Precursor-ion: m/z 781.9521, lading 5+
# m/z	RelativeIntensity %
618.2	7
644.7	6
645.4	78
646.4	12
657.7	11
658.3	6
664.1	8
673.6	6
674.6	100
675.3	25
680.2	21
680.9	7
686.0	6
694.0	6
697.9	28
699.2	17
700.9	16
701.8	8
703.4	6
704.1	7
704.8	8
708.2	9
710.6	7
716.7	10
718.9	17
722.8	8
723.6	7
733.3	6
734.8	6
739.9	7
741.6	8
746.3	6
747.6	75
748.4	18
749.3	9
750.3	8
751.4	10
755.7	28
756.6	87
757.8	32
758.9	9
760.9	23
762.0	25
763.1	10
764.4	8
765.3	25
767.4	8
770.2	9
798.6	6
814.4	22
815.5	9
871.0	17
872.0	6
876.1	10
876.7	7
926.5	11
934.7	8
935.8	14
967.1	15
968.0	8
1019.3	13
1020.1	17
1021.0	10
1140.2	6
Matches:
1. HEIDSYDDRFQSADATGQELLDGN[Deamidated]HEASEEIREK	less likely, 35%
Measured neutral mass: 3904.724 Da
Peak identities: 674.6 [y(5)], 747.6 [b(12)++], 757.8 [y(13)++], 876.1 [b(15)++], 1140.2 [b(20)++]

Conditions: enzyme=trypsin. Fragmentation technique: CID. Low-resolution MS/MS; allow 0.5 m/z on fragment masses.